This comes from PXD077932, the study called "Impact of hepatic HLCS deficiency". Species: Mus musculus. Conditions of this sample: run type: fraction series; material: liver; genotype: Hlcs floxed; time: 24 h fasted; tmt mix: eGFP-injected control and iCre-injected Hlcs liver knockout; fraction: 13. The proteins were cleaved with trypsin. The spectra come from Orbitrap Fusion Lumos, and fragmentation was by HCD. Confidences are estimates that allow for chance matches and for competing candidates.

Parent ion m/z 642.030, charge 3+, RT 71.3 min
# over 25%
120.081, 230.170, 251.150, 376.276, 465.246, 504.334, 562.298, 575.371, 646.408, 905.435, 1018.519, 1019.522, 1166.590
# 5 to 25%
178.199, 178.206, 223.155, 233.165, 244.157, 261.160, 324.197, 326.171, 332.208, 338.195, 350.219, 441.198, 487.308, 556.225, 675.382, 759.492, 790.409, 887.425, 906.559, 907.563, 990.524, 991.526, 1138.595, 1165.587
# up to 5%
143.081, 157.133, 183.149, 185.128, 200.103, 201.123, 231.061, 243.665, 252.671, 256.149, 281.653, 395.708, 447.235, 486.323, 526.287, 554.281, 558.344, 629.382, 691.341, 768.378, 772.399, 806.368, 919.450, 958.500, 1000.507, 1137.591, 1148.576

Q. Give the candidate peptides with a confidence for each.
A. HLVDPIDDIFLAAQK[+229.1629] 99%

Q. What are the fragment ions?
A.
120.081: Imm-F
143.081: internal-AA
157.133: internal-LA-CO
185.128: internal-LA
200.103: internal-AQ
223.155: a2
230.170: whole tag
231.061: internal-DD
233.165: internal-IF-CO
244.157: y2-NH3++
251.150: b2
252.671: y2++
261.160: internal-IF
281.653: b5++
326.171: internal-DPI
332.208: b3-H2O
338.195: b6++
350.219: b3
376.276: y1
395.708: b7++
441.198: internal-DPID
447.235: b4-H2O
465.246: b4
486.323: y2-H2O
487.308: y2-NH3
504.334: y2
554.281: internal-PIDDI
558.344: y3-NH3
562.298: b5
575.371: y3
629.382: y4-NH3
646.408: y4
675.382: b6
759.492: y5
772.399: b7-H2O
790.409: b7
887.425: b8-H2O
905.435: b8
906.559: y6
990.524: a9
1000.507: b9-H2O
1018.519: b9
1019.522: b9 iso1
1137.591: a10
1165.587: b10

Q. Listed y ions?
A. y1, y2, y3, y4, y5 and y6.

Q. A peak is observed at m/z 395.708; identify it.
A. That's b7++ at m/z 395.708, in other words the first 7 residues (HLVDPID), charge 2+.

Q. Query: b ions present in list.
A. b2, b3, b4, b5, b6, b7, b8, b9 and b10.

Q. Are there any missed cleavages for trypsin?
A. The peptide contains none.